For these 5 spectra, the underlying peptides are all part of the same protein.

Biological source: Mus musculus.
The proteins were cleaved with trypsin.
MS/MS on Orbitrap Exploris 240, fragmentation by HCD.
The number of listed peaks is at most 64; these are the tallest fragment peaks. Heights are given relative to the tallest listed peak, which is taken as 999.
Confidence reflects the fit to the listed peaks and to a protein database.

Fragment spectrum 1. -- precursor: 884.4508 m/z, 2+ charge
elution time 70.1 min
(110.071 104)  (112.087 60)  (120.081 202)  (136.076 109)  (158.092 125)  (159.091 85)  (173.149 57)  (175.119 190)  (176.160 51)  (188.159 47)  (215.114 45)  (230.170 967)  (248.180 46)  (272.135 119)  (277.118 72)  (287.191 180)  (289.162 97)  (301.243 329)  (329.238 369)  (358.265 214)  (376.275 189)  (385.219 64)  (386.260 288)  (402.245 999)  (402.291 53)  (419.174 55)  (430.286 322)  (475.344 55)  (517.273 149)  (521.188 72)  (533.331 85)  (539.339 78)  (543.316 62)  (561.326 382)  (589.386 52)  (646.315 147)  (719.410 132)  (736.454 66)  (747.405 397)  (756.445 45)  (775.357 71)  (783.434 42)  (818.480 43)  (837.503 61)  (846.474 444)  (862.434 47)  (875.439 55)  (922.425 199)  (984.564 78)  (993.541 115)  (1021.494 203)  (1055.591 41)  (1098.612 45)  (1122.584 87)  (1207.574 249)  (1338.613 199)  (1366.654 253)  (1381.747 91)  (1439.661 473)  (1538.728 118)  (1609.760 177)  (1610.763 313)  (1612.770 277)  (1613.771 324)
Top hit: [TMT6plex]-VTMWVFEEDIGGR
Confidence in the match: 99%
Lower-ranked matches: none
Peak labels: 112.087 (Imm-R-NH3); 120.081 (Imm-F); 158.092 (y1-NH3); 159.091 (Imm-W); 175.119 (y1); 215.114 (y2-NH3); 230.170 (whole tag); 272.135 (y3-NH3); 277.118 (FE internal); 289.162 (y3); 301.243 (a1); 329.238 (b1); 385.219 (y4-NH3); 402.245 (y4); 402.291 (a2); 419.174 (TMW internal); 430.286 (b2); 517.273 (y5); 521.188 (FEED internal); 533.331 (a3); 543.316 (b3-H2O); 561.326 (b3); 646.315 (y6); 719.410 (a4); 747.405 (b4); 775.357 (y7); 818.480 (a5); 846.474 (b5); 875.439 (p-H2O 2+); 922.425 (y8); 993.541 (b6); 1021.494 (y9); 1122.584 (b7); 1207.574 (y10); 1338.613 (y11); 1366.654 (b9); 1439.661 (y12)

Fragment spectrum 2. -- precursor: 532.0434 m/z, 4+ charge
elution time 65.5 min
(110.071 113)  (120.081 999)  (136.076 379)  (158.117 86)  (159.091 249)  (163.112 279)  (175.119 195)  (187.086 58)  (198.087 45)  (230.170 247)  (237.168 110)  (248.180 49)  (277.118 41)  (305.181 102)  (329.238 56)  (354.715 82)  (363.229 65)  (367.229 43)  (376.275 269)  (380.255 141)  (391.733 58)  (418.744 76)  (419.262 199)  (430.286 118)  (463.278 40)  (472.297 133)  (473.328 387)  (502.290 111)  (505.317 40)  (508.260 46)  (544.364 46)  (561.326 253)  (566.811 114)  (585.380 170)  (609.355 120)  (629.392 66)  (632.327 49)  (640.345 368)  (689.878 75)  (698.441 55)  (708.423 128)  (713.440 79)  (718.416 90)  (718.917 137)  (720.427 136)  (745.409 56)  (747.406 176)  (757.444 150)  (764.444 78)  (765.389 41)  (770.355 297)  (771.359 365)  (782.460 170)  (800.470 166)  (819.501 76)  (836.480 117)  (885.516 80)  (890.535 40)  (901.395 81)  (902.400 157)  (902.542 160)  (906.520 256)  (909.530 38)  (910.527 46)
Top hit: [TMT6plex]-VTMWVFEEDIGGRK[TMT6plex]
Confidence in the match: 99%
Lower-ranked matches: none
Peak labels: 120.081 (Imm-F); 159.091 (Imm-W); 230.170 (whole tag); 329.238 (b1); 376.275 (y1); 380.255 (y5 2+); 430.286 (b2); 502.290 (y7 2+); 561.326 (b3); 566.811 (y8 2+); 629.392 (y4-NH3); 640.345 (y9 2+); 689.878 (y10 2+); 747.406 (b4)

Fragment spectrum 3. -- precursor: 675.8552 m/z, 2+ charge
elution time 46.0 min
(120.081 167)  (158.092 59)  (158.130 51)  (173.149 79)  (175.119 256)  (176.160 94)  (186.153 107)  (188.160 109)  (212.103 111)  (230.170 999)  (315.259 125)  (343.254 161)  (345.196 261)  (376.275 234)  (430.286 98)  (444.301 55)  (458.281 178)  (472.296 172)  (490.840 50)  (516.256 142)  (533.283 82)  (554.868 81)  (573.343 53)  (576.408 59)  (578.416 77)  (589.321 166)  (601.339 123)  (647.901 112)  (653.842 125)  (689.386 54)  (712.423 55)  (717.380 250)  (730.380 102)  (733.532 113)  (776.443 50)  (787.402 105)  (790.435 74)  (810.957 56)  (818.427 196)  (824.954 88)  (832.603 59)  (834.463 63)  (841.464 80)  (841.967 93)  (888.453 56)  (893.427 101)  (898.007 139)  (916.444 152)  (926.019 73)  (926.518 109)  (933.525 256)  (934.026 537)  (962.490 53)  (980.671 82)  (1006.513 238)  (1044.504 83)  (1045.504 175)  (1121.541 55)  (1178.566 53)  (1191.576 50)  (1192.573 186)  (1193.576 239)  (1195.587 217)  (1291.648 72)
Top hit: [TMT6plex]-DLMQTPNFR
Confidence in the match: 99%
Lower-ranked matches: none
Peak labels: 120.081 (Imm-F); 158.092 (y1-NH3); 175.119 (y1); 230.170 (whole tag); 345.196 (b1); 430.286 (a2); 458.281 (b2); 516.256 (y4-NH3); 533.283 (y4); 589.321 (b3); 689.386 (a4); 717.380 (b4); 790.435 (a5); 818.427 (b5); 893.427 (y7); 1006.513 (y8)
Likely also present: [TMT6plex]-LEEEGEQFVK[TMT6plex]K[TMT6plex], 3+, precursor 675.06. Ions: 376.275 (y1); 472.296 (b2); 601.339 (b3); 730.380 (b4); 733.532 (y2); 787.402 (b5); 832.603 (y3); 916.444 (b6); 1044.504 (b7); 1191.576 (b8)

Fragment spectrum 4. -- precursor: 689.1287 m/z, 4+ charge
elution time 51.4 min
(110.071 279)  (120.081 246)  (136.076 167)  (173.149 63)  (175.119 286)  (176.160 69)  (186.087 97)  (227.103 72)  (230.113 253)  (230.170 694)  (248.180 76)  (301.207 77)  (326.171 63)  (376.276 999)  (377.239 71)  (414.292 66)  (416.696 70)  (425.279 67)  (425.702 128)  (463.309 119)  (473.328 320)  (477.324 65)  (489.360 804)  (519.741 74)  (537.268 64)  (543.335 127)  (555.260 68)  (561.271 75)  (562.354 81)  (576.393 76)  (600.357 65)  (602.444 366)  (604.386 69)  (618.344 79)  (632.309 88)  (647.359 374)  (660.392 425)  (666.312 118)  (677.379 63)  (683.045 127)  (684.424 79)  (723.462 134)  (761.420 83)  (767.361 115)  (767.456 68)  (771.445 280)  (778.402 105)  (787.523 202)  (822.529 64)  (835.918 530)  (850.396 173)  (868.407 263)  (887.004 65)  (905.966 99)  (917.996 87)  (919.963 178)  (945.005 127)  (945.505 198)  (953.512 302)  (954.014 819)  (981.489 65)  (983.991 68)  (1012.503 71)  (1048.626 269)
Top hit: [TMT6plex]-FC[Carbamidomethyl]ETTIGC[Carbamidomethyl]K[TMT6plex]DPAQGQLLK[TMT6plex]
Confidence in the match: 99%
Lower-ranked matches: none
Peak labels: 120.081 (Imm-F); 230.170 (whole tag); 376.276 (y1); 377.239 (b1); 489.360 (y2); 537.268 (b2); 602.444 (y3); 666.312 (b3); 767.361 (b4); 778.402 (b9 2+); 787.523 (y5); 835.918 (b10 2+); 850.396 (b5-H2O); 868.407 (b5); 887.004 (y12 2+); 919.963 (b12 2+); 981.489 (b6); 983.991 (b13 2+); 1012.503 (b14 2+)

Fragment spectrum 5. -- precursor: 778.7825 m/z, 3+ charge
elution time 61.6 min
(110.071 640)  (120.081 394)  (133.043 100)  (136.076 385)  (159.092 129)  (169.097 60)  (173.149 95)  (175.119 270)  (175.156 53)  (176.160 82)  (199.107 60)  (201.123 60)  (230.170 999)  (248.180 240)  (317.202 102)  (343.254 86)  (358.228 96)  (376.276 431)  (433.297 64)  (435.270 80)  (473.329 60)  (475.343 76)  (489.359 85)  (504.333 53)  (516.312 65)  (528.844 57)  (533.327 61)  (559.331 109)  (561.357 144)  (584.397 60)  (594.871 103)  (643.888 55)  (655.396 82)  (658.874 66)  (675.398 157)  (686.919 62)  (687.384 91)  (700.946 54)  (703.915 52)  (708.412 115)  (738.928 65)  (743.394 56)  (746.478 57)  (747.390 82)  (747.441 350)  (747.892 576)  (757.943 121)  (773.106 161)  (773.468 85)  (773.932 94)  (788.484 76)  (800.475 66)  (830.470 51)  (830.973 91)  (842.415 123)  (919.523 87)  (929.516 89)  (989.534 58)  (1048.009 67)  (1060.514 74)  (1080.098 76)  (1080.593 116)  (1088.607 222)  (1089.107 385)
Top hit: [TMT6plex]-SIEQLEK[TMT6plex]EMLNGQK[TMT6plex]
Confidence in the match: 99%
Lower-ranked matches: none
Peak labels: 230.170 (whole tag); 317.202 (b1); 376.276 (y1); 504.333 (y2); 559.331 (b3); 561.357 (y3); 643.888 (b7 2+); 675.398 (y4); 687.384 (b4); 708.412 (b8 2+); 747.390 (EK[TMT6plex]EM internal); 773.106 (p-NH3 3+); 773.932 (b9 2+); 788.484 (y5); 800.475 (b5); 830.470 (b10 2+); 830.973 (b10 2+ M+1); 919.523 (y6); 929.516 (b6)

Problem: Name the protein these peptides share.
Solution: Glycerol-3-phosphate dehydrogenase [NAD(+)], cytoplasmic (Gpd1, P13707).

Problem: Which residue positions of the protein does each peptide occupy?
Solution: VTMWVFEEDIGGR (36-48), VTMWVFEEDIGGRK (36-49), FCETTIGCKDPAQGQLLK (161-178), DLMQTPNFR (179-187), SIEQLEKEMLNGQK (283-296).

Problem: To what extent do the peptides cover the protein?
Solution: Sequence coverage: 55/349 residues, 16%.